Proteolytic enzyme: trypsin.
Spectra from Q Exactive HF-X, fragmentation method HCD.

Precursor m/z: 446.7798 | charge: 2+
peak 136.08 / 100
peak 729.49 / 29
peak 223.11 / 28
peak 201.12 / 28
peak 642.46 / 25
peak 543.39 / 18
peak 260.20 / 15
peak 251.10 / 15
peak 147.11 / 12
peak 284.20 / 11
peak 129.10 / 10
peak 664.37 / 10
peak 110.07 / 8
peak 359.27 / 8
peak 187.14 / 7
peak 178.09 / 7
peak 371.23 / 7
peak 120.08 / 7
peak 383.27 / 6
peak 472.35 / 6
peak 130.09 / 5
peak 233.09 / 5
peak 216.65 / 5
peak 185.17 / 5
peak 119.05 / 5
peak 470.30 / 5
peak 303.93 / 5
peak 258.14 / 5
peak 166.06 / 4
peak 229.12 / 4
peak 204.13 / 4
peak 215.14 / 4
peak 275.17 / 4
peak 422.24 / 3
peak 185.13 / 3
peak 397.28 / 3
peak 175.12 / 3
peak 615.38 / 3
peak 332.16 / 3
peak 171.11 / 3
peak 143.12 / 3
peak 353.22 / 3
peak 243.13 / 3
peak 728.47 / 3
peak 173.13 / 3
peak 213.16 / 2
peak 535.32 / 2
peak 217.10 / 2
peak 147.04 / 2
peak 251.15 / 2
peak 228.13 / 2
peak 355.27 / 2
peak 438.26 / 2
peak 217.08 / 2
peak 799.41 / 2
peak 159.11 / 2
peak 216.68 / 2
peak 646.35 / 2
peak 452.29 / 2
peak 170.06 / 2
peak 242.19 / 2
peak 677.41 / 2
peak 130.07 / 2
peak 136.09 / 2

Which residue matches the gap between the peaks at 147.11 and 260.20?
Delta = 113.09; match: leucine or isoleucine (L/I) (residue mass 113.08).

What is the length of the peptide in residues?
A total of 8 residues.

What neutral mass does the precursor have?
891.545 Da, obtained as 2 × (m/z − 1.00728).

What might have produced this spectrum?
YSVALVLK (99%)

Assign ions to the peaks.
129.10: y1-18 | 130.09: y1-17 | 136.08: imm(Y) | 143.12: int. VA-28 | 147.11: y1 | 171.11: int. VA | 185.13: int. AL | 185.17: int. LV-28 | 213.16: int. LV | 223.11: a2 | 233.09: b2-18 | 242.19: y2-18 | 251.10: b2 | 258.14: int. SVA | 260.20: y2 | 284.20: int. VAL | 332.16: b3-18 | 359.27: y3 | 371.23: int. SVAL | 383.27: int. VALV | 397.28: int. ALVL | 472.35: y4 | 543.39: y5 | 642.46: y6 | 729.49: y7
Another precursor seems to contribute: DIELFAGK, 2+, precursor 446.74. Ions: 204.13: y2 | 229.12: b2 | 275.17: y3 | 422.24: y4 | 535.32: y5 | 664.37: y6